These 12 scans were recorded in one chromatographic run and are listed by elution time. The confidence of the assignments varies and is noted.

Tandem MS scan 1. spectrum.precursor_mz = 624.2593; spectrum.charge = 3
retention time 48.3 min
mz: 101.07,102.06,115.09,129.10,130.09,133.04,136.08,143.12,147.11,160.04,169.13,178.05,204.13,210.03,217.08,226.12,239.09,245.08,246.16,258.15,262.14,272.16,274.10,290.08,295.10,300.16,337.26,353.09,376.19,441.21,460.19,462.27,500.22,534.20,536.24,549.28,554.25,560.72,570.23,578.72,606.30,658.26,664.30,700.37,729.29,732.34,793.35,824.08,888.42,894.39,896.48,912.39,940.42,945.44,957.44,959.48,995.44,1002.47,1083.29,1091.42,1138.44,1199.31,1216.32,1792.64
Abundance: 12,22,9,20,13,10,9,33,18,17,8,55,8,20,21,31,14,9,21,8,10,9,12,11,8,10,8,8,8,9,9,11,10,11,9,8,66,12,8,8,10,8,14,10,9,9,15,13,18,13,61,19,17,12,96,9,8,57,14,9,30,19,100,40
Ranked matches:
1. (+57.02)-IEC(+57.02)ESAETTEDC(+57.02)IEK [35%]
Peak assignments: 102.06: imm. E, 129.10: y1-H2O, 130.09: y1-NH3, 133.04: imm. C(cam), 143.12: a1, 147.11: y1, 258.15: y2-H2O, 272.16: a2, 300.16: b2, 460.19: b3, 549.28: y4, 658.26: b5-H2O, 664.30: y5, 729.29: b6-H2O, 793.35: y6, 894.39: y7, 995.44: y8

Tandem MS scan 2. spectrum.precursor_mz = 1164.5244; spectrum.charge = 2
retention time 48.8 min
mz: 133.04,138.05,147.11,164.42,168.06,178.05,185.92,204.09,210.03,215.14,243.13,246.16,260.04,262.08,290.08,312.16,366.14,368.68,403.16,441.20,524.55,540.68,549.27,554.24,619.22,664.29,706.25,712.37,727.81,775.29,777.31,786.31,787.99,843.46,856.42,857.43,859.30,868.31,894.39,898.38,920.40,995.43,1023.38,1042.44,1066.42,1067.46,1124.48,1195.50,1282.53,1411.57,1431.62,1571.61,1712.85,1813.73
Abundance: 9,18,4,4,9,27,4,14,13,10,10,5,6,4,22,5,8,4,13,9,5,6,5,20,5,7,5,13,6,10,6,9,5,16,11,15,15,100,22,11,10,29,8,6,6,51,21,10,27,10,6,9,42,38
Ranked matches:
1. ISEGKIEC(+57.02)ESAETTEDC(+57.02)IEK [90%]
Precursor mass error: +8.5 ppm
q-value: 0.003
Order not fixed by the main ion series: I1-K5, I6-E7, T14-E15, C17-E19
Peak assignments: 133.04: imm. C(cam), 147.11: y1, 312.16: b3-H2O, 403.16: IEC(+57.02) internal, 549.27: y4, 664.29: y5, 777.31: y13-H2O++, 786.31: y13++, 894.39: y7, 898.38: y15-H2O++, 995.43: y8, 1124.48: y9, 1195.50: y10, 1282.53: y11, 1411.57: y12, 1571.61: y13, 1813.73: y15

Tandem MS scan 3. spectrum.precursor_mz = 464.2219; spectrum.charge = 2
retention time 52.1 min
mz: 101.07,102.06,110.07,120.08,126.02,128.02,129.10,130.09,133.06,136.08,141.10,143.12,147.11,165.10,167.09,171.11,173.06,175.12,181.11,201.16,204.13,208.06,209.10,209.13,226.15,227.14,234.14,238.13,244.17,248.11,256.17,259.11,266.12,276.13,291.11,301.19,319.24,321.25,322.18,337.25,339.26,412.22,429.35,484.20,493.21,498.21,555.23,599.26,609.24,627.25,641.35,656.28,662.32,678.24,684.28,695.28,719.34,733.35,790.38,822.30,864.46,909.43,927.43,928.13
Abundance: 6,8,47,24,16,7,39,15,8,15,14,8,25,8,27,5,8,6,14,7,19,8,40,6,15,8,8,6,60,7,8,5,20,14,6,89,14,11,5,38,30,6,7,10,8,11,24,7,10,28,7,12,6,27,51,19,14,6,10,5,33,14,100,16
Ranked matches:
1. (+57.02)-HASMAEPK [30%]
2. H(+57.02)ASMAEPK [30%]
3. HASM(+57.02)AEPK [5%]
4. HASMAE(+57.02)PK [5%]
Peak assignments, taking the likeliest candidate: 102.06: imm. E, 110.07: imm. H, 129.10: y1-H2O, 130.09: y1-NH3, 147.11: y1, 167.09: a1, 226.15: y2-H2O, 227.14: y2-NH3, 238.13: a2, 244.17: y2, 248.11: b2-H2O, 266.12: b2, 484.20: b4, 555.23: b5, 656.28: a6, 662.32: y6, 684.28: b6, 733.35: y7, 927.43: p

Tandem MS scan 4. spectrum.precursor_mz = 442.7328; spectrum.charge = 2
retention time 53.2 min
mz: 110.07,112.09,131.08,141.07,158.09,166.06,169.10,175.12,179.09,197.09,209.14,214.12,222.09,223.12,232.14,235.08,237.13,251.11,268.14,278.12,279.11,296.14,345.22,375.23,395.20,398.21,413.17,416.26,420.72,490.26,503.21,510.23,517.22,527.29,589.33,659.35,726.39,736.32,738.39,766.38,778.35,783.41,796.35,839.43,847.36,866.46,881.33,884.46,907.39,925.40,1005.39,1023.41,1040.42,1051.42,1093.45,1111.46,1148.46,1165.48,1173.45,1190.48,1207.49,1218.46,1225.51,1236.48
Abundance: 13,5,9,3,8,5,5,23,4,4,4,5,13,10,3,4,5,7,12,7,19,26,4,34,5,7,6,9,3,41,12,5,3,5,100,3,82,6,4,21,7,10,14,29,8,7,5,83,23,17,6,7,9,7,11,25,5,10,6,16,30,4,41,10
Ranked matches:
1. (+57.02)-THVDSLR [55%]
2. TH(+57.02)VDSLR [20%]
Peak assignments, taking the likeliest candidate: 110.07: imm. H, 112.09: imm. R-NH3, 131.08: a1, 158.09: y1-NH3, 175.12: y1, 268.14: a2, 278.12: b2-H2O, 296.14: b2, 375.23: y3, 395.20: b3, 490.26: y4, 510.23: b4, 589.33: y5, 726.39: y6, 884.46: p

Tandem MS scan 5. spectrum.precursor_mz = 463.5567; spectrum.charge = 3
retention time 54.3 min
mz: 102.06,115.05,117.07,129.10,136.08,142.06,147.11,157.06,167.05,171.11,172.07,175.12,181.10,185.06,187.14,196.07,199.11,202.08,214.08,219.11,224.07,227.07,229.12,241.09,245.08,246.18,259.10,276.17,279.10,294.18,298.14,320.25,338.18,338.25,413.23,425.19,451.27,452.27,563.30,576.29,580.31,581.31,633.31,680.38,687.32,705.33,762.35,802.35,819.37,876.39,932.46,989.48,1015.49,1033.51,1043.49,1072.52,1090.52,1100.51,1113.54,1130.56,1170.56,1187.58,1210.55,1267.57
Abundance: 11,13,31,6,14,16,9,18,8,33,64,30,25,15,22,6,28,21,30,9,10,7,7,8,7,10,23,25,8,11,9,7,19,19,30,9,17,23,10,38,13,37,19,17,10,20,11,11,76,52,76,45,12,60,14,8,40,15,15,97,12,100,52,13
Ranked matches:
1. (+57.02)-SNPTLNEYHTR [75%]
Peak assignments: 102.06: imm. E, 117.07: a1, 136.08: imm. Y, 175.12: y1, 241.09: b2-H2O, 259.10: b2, 276.17: y2, 413.23: y3, 576.29: y4, 687.32: y5-H2O, 705.33: y5, 802.35: y6-NH3, 819.37: y6, 932.46: y7, 1015.49: y8-H2O, 1033.51: y8, 1113.54: y9-NH3, 1130.56: y9

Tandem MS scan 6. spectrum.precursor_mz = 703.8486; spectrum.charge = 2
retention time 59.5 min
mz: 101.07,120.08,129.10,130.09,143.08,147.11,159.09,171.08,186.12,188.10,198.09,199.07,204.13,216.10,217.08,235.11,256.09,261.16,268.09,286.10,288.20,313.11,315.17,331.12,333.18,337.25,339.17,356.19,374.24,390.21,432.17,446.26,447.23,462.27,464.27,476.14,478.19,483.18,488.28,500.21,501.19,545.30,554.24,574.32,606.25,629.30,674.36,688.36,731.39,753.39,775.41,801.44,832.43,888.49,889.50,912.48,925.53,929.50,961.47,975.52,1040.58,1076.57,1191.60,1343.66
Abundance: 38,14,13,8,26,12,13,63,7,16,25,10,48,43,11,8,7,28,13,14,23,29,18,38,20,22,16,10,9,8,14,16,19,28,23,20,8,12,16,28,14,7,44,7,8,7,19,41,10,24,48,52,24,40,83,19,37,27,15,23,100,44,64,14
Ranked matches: no confident match

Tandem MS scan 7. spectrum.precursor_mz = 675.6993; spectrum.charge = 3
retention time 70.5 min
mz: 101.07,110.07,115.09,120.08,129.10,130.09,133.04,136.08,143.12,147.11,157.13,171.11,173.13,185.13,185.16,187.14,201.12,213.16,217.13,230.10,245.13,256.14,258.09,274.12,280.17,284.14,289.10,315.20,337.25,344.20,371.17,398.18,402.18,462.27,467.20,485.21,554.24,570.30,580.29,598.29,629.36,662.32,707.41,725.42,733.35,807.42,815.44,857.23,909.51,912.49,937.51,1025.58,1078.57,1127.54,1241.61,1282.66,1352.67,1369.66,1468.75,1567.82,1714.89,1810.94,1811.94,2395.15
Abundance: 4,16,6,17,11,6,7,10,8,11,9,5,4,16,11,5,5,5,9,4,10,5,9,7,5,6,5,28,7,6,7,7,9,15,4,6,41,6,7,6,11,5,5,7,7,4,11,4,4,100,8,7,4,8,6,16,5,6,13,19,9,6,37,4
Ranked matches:
1. LAVTTLGSPC(+57.02)LPWNSLPAK [90%]
Precursor mass error: -0.2 ppm
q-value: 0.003
Species: Mus musculus
Order not fixed by the main ion series: L1-A2, V3-S8, P9-C10, N14-L16, P17-A18
Peak assignments: 129.10: y1-H2O, 130.09: y1-NH3, 133.04: imm. C(cam), 147.11: y1, 157.13: a2, 185.13: b2, 201.12: y2-NH3, 315.20: y3, 371.17: PC(+57.02)L internal, 398.18: PWN internal, 485.21: PWNS internal, 598.29: PWNSL internal, 629.36: y6, 725.42: b8-H2O, 815.44: y7, 912.49: y8, 1025.58: y9, 1282.66: y11, 1352.67: y12-NH3

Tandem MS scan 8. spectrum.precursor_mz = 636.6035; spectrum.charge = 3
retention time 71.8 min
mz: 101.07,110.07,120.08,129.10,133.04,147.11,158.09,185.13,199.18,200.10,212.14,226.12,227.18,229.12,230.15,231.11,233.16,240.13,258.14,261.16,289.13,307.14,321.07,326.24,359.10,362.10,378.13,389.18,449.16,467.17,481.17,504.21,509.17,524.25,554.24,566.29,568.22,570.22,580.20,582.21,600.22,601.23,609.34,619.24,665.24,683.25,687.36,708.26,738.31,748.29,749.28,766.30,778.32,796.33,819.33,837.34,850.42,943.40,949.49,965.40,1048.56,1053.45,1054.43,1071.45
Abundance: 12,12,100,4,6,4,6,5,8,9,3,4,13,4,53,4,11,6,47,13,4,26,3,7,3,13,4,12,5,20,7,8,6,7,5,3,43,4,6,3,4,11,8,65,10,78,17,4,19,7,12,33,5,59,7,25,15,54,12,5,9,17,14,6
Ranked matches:
1. (+57.02)-TVMDDFAQFLDTC(+57.02)C(+57.02)K [75%]
Peak assignments: 120.08: imm. F, 129.10: y1-H2O, 133.04: imm. C(cam), 147.11: y1, 200.10: AQ internal, 229.12: LD internal, 230.15: a2, 231.11: VM internal, 233.16: FL-CO internal, 240.13: b2-H2O, 258.14: b2, 261.16: FL internal, 289.13: y2-H2O, 307.14: y2, 321.07: C(+57.02)C(+57.02) internal, 362.10: MDD internal, 378.13: DDF internal, 389.18: b3, 449.16: y3-H2O, 467.17: y3, 504.21: b4, 509.17: MDDF internal, 568.22: y4, 601.23: b5-H2O, 619.24: b5, 665.24: y5-H2O, 683.25: y5, 738.31: a6, 748.29: b6-H2O, 766.30: b6, 778.32: y6-H2O, 796.33: y6, 819.33: b7-H2O, 837.34: b7, 943.40: y7, 965.40: b8, 1053.45: y8-H2O, 1054.43: y8-NH3, 1071.45: y8

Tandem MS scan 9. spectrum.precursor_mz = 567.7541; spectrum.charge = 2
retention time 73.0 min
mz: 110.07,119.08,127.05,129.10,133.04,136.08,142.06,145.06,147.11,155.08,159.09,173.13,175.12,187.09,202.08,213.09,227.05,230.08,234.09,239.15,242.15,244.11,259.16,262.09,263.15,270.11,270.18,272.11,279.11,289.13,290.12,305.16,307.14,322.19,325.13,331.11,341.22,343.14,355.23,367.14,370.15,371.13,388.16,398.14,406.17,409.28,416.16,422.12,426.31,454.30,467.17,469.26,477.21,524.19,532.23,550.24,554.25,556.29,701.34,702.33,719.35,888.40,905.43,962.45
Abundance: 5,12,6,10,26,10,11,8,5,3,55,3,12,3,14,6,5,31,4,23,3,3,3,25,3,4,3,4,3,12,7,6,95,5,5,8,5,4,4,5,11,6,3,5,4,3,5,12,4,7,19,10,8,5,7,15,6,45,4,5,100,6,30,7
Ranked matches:
1. GDGWYSFFR [99%]
Precursor mass error: +0.5 ppm
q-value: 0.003
Species: Mus musculus
Order not fixed by the main ion series: G1-D2
Peak assignments: 136.08: imm. Y, 145.06: a2, 159.09: imm. W, 175.12: y1, 202.08: a3, 230.08: b3, 244.11: GW internal, 305.16: y2-NH3, 322.19: y2, 388.16: a4, 398.14: b4-H2O, 416.16: b4, 469.26: y3, 556.29: y4, 701.34: y5-H2O, 702.33: y5-NH3, 719.35: y5, 888.40: y6-NH3, 905.43: y6, 962.45: y7

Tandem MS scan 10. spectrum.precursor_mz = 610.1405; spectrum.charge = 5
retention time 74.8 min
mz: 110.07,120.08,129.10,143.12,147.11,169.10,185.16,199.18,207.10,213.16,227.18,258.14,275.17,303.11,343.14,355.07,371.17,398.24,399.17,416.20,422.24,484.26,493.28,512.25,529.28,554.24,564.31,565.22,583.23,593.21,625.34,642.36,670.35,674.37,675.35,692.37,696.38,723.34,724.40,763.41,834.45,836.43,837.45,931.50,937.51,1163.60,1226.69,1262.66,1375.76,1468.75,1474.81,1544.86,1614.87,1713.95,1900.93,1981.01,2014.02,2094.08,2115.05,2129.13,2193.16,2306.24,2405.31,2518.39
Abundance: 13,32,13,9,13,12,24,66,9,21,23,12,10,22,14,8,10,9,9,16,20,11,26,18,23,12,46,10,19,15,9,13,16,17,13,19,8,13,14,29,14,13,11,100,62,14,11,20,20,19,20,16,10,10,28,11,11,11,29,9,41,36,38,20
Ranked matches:
1. LLGNMIVIVLGHH(+57.02)LGKDFTPAAQAAFQK [25%]
2. LLGNMIVIVLGH(+57.02)HLGKDFTPAAQAAFQK [25%]
3. LLGNMIVIVLGHHLGKD(+57.02)FTPAAQAAFQK [10%]
4. LLGNMIVIVLGHHLGK(+57.02)DFTPAAQAAFQK [10%]
Peak assignments, taking the likeliest candidate: 110.07: imm. H, 120.08: imm. F, 129.10: y1-H2O, 147.11: y1, 169.10: PA internal, 185.16: IV-CO internal, 199.18: a2, 213.16: IV internal, 227.18: b2, 258.14: y2-NH3, 275.17: y2, 303.11: GNM internal, 398.24: b4, 416.20: LGNM internal, 422.24: y3, 493.28: y4, 512.25: b5-NH3, 529.28: b5, 564.31: y5, 625.34: b6-NH3, 642.36: b6, 675.35: y6-NH3, 692.37: y6, 724.40: b7-NH3, 763.41: y7, 834.45: y8, 931.50: y9, 1981.01: y18, 2094.08: y19, 2193.16: y20, 2306.24: y21, 2405.31: y22, 2518.39: y23

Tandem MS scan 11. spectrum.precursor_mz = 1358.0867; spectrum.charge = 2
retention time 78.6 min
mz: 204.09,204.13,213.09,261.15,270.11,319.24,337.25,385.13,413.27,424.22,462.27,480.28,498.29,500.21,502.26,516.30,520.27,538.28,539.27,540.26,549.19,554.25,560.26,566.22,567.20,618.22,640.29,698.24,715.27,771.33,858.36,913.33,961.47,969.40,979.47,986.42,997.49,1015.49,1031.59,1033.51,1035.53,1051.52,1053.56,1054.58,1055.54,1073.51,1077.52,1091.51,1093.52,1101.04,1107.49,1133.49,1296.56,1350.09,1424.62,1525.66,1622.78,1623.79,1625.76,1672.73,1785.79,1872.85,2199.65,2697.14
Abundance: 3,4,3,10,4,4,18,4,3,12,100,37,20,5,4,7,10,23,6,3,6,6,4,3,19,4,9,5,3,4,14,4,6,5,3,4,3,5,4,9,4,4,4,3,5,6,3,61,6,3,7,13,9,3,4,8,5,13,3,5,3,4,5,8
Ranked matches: unidentified

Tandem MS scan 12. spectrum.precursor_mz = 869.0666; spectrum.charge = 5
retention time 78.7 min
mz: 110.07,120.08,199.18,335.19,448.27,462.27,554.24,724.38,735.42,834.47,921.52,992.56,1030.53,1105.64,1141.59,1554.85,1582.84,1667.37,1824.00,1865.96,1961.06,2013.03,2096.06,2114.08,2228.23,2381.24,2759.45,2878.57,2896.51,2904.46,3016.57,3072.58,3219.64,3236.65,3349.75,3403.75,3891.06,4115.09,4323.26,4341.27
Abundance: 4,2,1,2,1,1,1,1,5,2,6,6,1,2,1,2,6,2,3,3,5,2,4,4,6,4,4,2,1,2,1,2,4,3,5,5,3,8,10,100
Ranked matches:
1. LLSHC(+57.02)LLVTLASHHPADFTPAVHASLDK(+57.02)FLASVSTVLTSK [15%]
2. LLSHC(+57.02)LLVTLASHHPADFTPAVHASLDK(+57.02)FIASVSTVLTSK [15%]
3. LLSHC(+57.02)LLVTLASHHPADFTPAVHASLD(+57.02)KFLASVSTVLTSK [10%]
Peak assignments, taking the likeliest candidate: 110.07: imm. H, 120.08: imm. F, 199.18: a2, 335.19: y3, 448.27: y4, 724.38: b6, 735.42: y7, 921.52: y9, 992.56: y10, 1030.53: b28+++, 1105.64: y11, 1141.59: b21++, 1554.85: a14, 1582.84: b14, 1824.00: y17, 1865.96: b17, 1961.06: y18, 2013.03: b18, 2096.06: b19-H2O, 2114.08: b19, 2228.23: y21, 2381.24: b22, 2759.45: y26, 2896.51: y27, 2904.46: b27, 3016.57: y28-NH3, 3072.58: b28-NH3, 3219.64: b29-NH3, 3236.65: b29, 3349.75: b30, 3403.75: b31-NH3, 3891.06: y36, 4115.09: y38, 4341.27: p

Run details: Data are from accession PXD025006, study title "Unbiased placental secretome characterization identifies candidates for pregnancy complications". The sample was sourced from Mus musculus. Protease: trypsin. The spectra were recorded on Q Exactive.